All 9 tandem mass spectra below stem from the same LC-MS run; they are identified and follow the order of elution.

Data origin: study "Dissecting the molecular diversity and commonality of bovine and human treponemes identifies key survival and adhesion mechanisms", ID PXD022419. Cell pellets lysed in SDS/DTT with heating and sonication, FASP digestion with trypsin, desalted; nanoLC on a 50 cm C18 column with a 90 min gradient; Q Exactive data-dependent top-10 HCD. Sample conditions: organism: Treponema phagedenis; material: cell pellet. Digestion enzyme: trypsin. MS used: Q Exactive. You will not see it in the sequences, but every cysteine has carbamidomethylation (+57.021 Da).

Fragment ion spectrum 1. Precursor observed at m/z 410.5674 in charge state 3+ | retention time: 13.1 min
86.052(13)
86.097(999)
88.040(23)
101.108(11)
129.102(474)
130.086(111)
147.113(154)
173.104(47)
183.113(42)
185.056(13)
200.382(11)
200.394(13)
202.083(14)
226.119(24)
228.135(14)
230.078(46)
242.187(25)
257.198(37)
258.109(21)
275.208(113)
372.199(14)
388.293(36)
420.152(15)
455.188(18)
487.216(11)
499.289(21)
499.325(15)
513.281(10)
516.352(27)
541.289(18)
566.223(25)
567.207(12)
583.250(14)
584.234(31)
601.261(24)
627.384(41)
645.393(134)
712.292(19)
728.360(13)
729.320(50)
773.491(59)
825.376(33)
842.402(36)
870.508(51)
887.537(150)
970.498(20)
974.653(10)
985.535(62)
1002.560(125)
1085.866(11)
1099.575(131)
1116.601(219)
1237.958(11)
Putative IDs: {"INDNKEQIKK": "firm, 99%"}
Precursor mass error: +2.3 ppm
Residues whose order the peaks leave open: none
Ions assigned: [(147.113, "y1+ +K"), (275.208, "y2+ +K"), (388.293, "y3+ +I"), (516.352, "y4+ +Q"), (645.393, "y5+ +E"), (773.491, "y6+ +K"), (887.537, "y7+ +N"), (1002.560, "y8+ +D"), (1116.601, "y9+ +N"), (228.135, "b2+ +IN"), (842.402, "b7+"), (129.102, "y1-H2O+"), (130.086, "y1-NH3+"), (257.198, "y2-H2O+"), (499.325, "y4-NH3+"), (627.384, "y5-H2O+"), (870.508, "y7-NH3+"), (985.535, "y8-NH3+"), (1099.575, "y9-NH3+"), (825.376, "b7-NH3+"), (202.083, "internal ND-CO"), (230.078, "internal ND"), (242.187, "internal IK"), (258.109, "internal EQ"), (487.216, "internal DNKE"), (499.289, "internal KEQI"), (86.097, "immonium L/I"), (88.040, "immonium D"), (101.108, "immonium K")]

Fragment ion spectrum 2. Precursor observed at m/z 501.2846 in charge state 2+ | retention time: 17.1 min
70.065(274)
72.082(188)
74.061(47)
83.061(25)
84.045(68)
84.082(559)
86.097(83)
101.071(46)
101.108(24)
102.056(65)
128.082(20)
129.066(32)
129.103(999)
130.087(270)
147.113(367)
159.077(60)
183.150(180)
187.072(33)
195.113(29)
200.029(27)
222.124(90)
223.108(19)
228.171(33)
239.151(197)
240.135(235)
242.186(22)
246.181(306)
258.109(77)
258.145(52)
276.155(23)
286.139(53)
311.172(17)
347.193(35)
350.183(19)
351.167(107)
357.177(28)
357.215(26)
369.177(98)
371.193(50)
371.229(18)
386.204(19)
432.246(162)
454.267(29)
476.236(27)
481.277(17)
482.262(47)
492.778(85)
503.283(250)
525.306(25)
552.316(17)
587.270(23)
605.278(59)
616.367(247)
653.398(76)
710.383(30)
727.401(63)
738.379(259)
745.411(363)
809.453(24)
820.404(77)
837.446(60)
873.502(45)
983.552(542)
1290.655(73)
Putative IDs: {"QKELAGEVK": "firm, 99%"}
Precursor mass error: -0.7 ppm
Residues whose order the peaks leave open: G6-E7
Ions assigned: [(147.113, "y1+ +K"), (246.181, "y2+ +V"), (432.246, "y4+ +GE"), (503.283, "y5+ +A"), (616.367, "y6+ +L"), (745.411, "y7+ +E"), (873.502, "y8+ +K"), (386.204, "b3+ +QKE"), (129.103, "y1-H2O+"), (130.087, "y1-NH3+"), (228.171, "y2-H2O+"), (357.215, "y3-H2O+"), (727.401, "y7-H2O+"), (239.151, "b2-H2O+"), (240.135, "b2-NH3+"), (369.177, "b3-NH3+"), (481.277, "b4-H2O+"), (482.262, "b4-NH3+"), (552.316, "b5-H2O+"), (738.379, "b7-H2O+"), (837.446, "b8-H2O+"), (101.071, "a1+"), (129.066, "internal AG"), (159.077, "internal GE-CO"), (187.072, "internal GE"), (258.109, "internal AGE"), (258.145, "internal KE"), (286.139, "internal GEV"), (357.177, "internal AGEV"), (371.193, "internal ELAG"), (371.229, "internal KEL"), (72.082, "immonium V"), (84.045, "immonium E-H2O"), (84.082, "immonium K-NH3"), (86.097, "immonium L/I"), (101.108, "immonium K"), (102.056, "immonium E")]

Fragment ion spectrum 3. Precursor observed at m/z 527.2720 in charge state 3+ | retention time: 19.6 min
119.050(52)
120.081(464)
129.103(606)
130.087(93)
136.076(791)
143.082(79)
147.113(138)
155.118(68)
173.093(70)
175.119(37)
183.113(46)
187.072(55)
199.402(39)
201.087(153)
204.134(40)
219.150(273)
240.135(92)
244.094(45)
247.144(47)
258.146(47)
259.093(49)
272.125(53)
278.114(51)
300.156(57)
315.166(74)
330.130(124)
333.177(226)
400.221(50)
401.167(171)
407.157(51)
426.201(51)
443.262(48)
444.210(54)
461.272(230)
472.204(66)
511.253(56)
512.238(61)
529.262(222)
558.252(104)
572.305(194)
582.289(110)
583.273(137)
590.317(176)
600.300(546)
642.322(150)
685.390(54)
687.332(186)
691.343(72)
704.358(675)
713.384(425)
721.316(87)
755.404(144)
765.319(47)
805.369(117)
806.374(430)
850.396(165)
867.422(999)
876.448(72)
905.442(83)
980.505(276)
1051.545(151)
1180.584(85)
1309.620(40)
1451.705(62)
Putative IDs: {"KAAEEALYNEKGEK": "firm, 99%"}
Precursor mass error: +3.3 ppm
Residues whose order the peaks leave open: G12-E13
Ions assigned: [(147.113, "y1+ +K"), (333.177, "y3+ +GE"), (461.272, "y4+ +K"), (590.317, "y5+ +E"), (704.358, "y6+ +N"), (867.422, "y7+ +Y"), (980.505, "y8+ +L"), (1051.545, "y9+ +A"), (1180.584, "y10+ +E"), (1309.620, "y11+ +E"), (1451.705, "y13+ +AA"), (400.221, "b4+"), (529.262, "b5+ +E"), (600.300, "b6+ +A"), (713.384, "b7+ +L"), (876.448, "b8+ +Y"), (129.103, "y1-H2O+"), (130.087, "y1-NH3+"), (258.146, "y2-H2O+"), (315.166, "y3-H2O+"), (443.262, "y4-H2O+"), (572.305, "y5-H2O+"), (687.332, "y6-NH3+"), (850.396, "y7-NH3+"), (183.113, "b2-NH3+"), (511.253, "b5-H2O+"), (512.238, "b5-NH3+"), (582.289, "b6-H2O+"), (583.273, "b6-NH3+"), (685.390, "a7+"), (143.082, "internal AA"), (173.093, "internal AE-CO"), (187.072, "internal GE"), (201.087, "internal AE"), (244.094, "internal NE"), (259.093, "internal EE"), (272.125, "internal AAE"), (278.114, "internal YN"), (330.130, "internal AEE"), (401.167, "internal AAEE"), (407.157, "internal YNE"), (444.210, "internal EKGE"), (136.076, "immonium Y")]

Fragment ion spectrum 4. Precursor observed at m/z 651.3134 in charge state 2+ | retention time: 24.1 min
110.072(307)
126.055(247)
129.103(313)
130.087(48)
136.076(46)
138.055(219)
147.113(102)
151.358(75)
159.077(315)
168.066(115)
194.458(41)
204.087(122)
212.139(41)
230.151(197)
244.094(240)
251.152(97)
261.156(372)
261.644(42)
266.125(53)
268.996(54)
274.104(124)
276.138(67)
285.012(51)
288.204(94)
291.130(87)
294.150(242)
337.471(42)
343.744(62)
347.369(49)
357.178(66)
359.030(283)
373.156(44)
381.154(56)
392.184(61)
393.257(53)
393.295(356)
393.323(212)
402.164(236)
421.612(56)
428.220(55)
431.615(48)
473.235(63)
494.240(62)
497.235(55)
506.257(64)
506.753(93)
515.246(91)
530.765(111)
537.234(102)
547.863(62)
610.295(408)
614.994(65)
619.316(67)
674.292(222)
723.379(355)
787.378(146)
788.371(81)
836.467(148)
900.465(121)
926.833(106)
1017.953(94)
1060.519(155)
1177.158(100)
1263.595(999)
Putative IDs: {"SADQLIHQDM(ox)K": "firm, 99%"}
Precursor mass error: +3.1 ppm
Residues whose order the peaks leave open: S1-A2, Q8-D9
Ions assigned: [(147.113, "y1+ +K"), (294.150, "y2+ +M(ox)"), (537.234, "y4+ +QD"), (674.292, "y5+ +H"), (787.378, "y6+ +I"), (900.465, "y7+ +L"), (159.077, "b2+ +SA"), (274.104, "b3+ +D"), (402.164, "b4+ +Q"), (515.246, "b5+ +L"), (129.103, "y1-H2O+"), (130.087, "y1-NH3+"), (230.151, "y2-CH4SO+"), (276.138, "y2-H2O+"), (473.235, "y4-CH4SO+"), (610.295, "y5-CH4SO+"), (723.379, "y6-CH4SO+"), (836.467, "y7-CH4SO+"), (497.235, "b5-H2O+"), (619.316, "precursor-CH4SO++"), (357.178, "internal DQL"), (381.154, "internal HQD"), (494.240, "internal IHQD"), (110.072, "immonium H")]

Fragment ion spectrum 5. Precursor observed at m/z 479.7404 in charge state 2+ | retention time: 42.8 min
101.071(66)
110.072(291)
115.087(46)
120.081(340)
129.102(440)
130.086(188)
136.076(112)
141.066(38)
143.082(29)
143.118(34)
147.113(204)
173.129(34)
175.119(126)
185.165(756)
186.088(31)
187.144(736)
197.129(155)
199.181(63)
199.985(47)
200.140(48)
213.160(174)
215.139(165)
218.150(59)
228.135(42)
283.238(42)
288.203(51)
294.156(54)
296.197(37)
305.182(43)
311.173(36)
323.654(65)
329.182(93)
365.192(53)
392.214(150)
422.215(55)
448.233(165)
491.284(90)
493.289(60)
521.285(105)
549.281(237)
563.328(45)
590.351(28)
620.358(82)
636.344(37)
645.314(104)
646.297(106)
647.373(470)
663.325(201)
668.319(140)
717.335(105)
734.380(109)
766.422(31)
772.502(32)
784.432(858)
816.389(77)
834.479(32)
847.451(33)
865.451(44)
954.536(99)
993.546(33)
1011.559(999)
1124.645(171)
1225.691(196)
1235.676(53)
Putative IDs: {"(pyro)-QLANTCIR": "good, 90%"}
Precursor mass error: -4.1 ppm
Residues whose order the peaks leave open: L2-A3
Ions assigned: [(175.119, "y1+ +R"), (288.203, "y2+ +I"), (448.233, "y3+ +C"), (549.281, "y4+ +T"), (663.325, "y5+ +N"), (847.451, "y7+ +LA"), (645.314, "y5-H2O+"), (646.297, "y5-NH3+"), (323.654, "y5-NH3++"), (717.335, "y6-NH3+"), (197.129, "a2+"), (101.071, "immonium Q")]
Another precursor seems to contribute: VITIGGIHGVVSSAK, charge 3, m/z 479.95; its peaks: y1+ 147.113, b2+ 213.160, y2+ 218.150, y3+ 305.182, y4+ 392.214, y5+ 491.284, y6+ 590.351, y7+ 647.373, y8+ 784.432, y10+ 954.536, y11+ 1011.559, y12+ 1124.645, y13+ 1225.691

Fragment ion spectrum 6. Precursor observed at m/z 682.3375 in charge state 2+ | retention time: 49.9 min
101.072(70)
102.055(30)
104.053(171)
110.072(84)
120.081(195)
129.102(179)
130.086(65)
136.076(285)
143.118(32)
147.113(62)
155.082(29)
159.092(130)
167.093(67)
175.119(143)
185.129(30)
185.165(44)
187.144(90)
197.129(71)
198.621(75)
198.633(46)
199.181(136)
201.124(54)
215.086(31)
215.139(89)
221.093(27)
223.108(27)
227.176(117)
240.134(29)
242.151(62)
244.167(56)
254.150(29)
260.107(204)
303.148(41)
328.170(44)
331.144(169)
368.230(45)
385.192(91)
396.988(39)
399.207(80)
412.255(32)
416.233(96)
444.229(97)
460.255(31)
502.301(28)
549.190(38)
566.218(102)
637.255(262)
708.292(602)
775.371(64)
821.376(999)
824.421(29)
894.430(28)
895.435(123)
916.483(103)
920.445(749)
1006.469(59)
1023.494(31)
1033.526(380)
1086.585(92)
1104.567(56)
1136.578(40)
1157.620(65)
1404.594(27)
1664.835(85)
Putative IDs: {"AGMALVIAACCAR": "firm, 99%"}
Precursor mass error: +2.5 ppm
Residues whose order the peaks leave open: A1-M3, C10-A12
Ions assigned: [(175.119, "y1+ +R"), (566.218, "y4+ +CCA"), (637.255, "y5+ +A"), (708.292, "y6+ +A"), (821.376, "y7+ +I"), (920.445, "y8+ +V"), (1033.526, "y9+ +L"), (1104.567, "y10+ +A"), (260.107, "b3+ +AGM"), (331.144, "b4+ +A"), (444.229, "b5+ +L"), (549.190, "y4-NH3+"), (101.072, "a2+"), (303.148, "a4+"), (416.233, "a5+"), (185.129, "internal AL"), (104.053, "immonium M")]

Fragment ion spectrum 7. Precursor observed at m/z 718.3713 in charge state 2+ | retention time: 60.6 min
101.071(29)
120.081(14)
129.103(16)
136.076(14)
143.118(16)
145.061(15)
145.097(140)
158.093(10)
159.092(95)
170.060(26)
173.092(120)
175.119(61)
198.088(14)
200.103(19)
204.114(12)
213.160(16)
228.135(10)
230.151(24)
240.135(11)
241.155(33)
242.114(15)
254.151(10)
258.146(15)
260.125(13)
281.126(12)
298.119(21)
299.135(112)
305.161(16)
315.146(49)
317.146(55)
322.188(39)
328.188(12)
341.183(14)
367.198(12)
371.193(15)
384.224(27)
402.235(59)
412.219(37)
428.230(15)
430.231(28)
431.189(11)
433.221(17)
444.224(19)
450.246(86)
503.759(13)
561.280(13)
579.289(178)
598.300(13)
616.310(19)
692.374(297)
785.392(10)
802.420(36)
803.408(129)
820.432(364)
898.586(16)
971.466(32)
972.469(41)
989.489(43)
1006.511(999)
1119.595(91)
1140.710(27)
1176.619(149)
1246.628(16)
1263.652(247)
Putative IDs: {"TASGIWQLEQFR": "firm, 99%"}
Precursor mass error: +1.7 ppm
Residues whose order the peaks leave open: T1-A2
Ions assigned: [(175.119, "y1+ +R"), (322.188, "y2+ +F"), (450.246, "y3+ +Q"), (579.289, "y4+ +E"), (692.374, "y5+ +L"), (820.432, "y6+ +Q"), (1006.511, "y7+ +W"), (503.759, "y7++"), (1119.595, "y8+ +I"), (1176.619, "y9+ +G"), (1263.652, "y10+ +S"), (173.092, "b2+ +TA"), (260.125, "b3+ +S"), (317.146, "b4+ +G"), (430.231, "b5+ +I"), (616.310, "b6+ +W"), (158.093, "y1-NH3+"), (305.161, "y2-NH3+"), (433.221, "y3-NH3+"), (561.280, "y4-H2O+"), (802.420, "y6-H2O+"), (803.408, "y6-NH3+"), (989.489, "y7-NH3+"), (1246.628, "y10-NH3+"), (242.114, "b3-H2O+"), (299.135, "b4-H2O+"), (412.219, "b5-H2O+"), (598.300, "b6-H2O+"), (145.097, "a2+"), (402.235, "a5+"), (145.061, "internal SG"), (240.135, "internal SGI-H2O"), (258.146, "internal SGI"), (315.146, "internal WQ"), (371.193, "internal QLE"), (428.230, "internal IWQ"), (444.224, "internal SGIW"), (101.071, "immonium Q"), (120.081, "immonium F"), (159.092, "immonium W")]

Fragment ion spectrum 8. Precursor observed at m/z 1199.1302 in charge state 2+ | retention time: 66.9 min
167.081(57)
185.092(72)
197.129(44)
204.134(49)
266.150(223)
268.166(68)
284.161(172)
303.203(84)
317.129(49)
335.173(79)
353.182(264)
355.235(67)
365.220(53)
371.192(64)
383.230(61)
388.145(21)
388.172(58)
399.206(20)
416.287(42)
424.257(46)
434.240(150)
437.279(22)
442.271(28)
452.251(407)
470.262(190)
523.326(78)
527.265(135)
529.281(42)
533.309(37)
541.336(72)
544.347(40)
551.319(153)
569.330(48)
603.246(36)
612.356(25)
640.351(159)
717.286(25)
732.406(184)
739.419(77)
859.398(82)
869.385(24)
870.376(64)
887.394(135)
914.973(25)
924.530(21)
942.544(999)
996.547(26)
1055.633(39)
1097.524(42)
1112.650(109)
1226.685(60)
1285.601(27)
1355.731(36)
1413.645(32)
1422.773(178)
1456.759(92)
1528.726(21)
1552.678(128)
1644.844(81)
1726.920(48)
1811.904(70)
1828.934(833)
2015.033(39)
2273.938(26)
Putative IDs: {"VPSVSVPSGMTENGLPIGMQIVGK": "firm, 99%"}
Precursor mass error: +0.6 ppm
Residues whose order the peaks leave open: V1-P2, P7-S8, G9-T11, P16-I17, G18-M19, G23-K24
Ions assigned: [(204.134, "y2+ +GK"), (303.203, "y3+ +V"), (416.287, "y4+ +I"), (544.347, "y5+ +Q"), (732.406, "y7+ +GM"), (942.544, "y9+ +PI"), (1055.633, "y10+ +L"), (1112.650, "y11+ +G"), (1226.685, "y12+ +N"), (1355.731, "y13+ +E"), (1644.844, "y16+ +GMT"), (1828.934, "y18+ +PS"), (914.973, "y18++"), (2015.033, "y20+ +SV"), (197.129, "b2+ +VP"), (284.161, "b3+ +S"), (383.230, "b4+ +V"), (470.262, "b5+ +S"), (569.330, "b6+ +V"), (1285.601, "b13+"), (1811.904, "y18-NH3+"), (266.150, "b3-H2O+"), (365.220, "b4-H2O+"), (452.251, "b5-H2O+"), (551.319, "b6-H2O+"), (355.235, "a4+"), (541.336, "a6+"), (167.081, "internal PS-H2O"), (185.092, "internal PS"), (268.166, "internal GLP"), (317.129, "internal GMQ"), (371.192, "internal PSVS"), (399.206, "internal PIGM"), (527.265, "internal PIGMQ"), (603.246, "internal PSGMTE"), (640.351, "internal PIGMQI")]

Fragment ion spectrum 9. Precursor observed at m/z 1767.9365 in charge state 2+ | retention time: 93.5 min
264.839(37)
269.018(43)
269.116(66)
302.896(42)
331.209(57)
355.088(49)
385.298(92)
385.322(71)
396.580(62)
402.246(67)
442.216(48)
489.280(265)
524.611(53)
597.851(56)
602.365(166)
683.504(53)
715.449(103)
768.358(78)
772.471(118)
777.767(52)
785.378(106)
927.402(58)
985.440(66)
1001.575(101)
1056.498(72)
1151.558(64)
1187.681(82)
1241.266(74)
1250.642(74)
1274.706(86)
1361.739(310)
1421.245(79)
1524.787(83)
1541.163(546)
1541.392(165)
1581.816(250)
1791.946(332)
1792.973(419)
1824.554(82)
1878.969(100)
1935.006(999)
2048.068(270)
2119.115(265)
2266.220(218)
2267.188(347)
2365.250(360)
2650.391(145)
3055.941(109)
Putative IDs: {"LGNSDVAQVGDIVFAIGSPLGYSSSVTQGIISAVGR": "good, 90%"}
Precursor mass error: +6.2 ppm
Residues whose order the peaks leave open: L1-Q8, V9-D11, I12-V13, F14-G17, P19-L20, S25-V26, T27-Q28, V34-R36
Ions assigned: [(331.209, "y3+ +VGR"), (402.246, "y4+ +A"), (489.280, "y5+ +S"), (602.365, "y6+ +I"), (715.449, "y7+ +I"), (772.471, "y8+ +G"), (1001.575, "y10+ +TQ"), (1187.681, "y12+ +SV"), (1274.706, "y13+ +S"), (1361.739, "y14+ +S"), (1524.787, "y15+ +Y"), (1581.816, "y16+ +G"), (1791.946, "y18+ +PL"), (1878.969, "y19+ +S"), (2267.188, "y23+"), (785.378, "b8+"), (1056.498, "b11+ +VGD"), (768.358, "b8-NH3+"), (1151.558, "b12-H2O+"), (1250.642, "b13-H2O+")]